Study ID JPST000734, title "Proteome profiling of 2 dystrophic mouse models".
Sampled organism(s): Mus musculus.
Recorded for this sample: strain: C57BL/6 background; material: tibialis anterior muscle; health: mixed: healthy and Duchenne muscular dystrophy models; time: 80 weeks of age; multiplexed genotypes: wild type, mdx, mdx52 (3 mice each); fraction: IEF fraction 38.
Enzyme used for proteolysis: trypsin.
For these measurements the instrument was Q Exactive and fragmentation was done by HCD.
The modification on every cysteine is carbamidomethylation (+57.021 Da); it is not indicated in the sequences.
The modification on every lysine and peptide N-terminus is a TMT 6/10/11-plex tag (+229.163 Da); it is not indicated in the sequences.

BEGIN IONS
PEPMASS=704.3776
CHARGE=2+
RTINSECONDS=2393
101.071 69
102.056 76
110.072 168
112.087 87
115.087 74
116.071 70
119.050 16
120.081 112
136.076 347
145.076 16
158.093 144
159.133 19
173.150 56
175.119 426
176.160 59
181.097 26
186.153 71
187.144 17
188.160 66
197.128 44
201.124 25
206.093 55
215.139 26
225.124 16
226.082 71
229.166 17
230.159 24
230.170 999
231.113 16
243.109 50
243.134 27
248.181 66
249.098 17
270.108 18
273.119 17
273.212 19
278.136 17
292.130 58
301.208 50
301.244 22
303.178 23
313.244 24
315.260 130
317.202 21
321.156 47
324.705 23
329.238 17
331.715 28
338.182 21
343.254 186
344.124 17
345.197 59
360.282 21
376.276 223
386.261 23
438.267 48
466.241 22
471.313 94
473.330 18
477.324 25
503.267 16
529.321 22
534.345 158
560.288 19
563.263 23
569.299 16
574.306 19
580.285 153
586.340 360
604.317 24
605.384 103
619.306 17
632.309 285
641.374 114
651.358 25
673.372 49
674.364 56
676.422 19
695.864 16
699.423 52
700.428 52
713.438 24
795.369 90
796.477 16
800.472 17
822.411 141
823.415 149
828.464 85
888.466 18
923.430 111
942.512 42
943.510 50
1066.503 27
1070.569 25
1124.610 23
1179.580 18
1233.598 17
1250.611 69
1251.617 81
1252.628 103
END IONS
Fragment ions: 101.071 (Q immonium), 102.056 (E immonium), 112.087 (R-17 immonium), 136.076 (Y immonium), 158.093 (y1-17), 175.119 (y1), 230.170 (tag ion), 315.260 (a1), 321.156 (y2-17), 338.182 (y2), 343.254 (b1), 466.241 (y3), 471.313 (b2), 563.263 (y4-17), 580.285 (y4), 586.340 (b3), 695.864 (precursor-17(2+)), 699.423 (b4), 800.472 (a5), 822.411 (y6), 823.415 (y6+i), 828.464 (b5), 942.512 (b6), 943.510 (b6+i), 1070.569 (b7)
Best candidate: LQDLENQYR [99%]
Precursor error: +3.5 ppm; Bonds covered: 8 of 8; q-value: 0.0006; Source protein: Kinesin-like protein KIF1C (Kif1c, O35071); Residues: 647-655; Precursor neutral mass: 1406.741 Da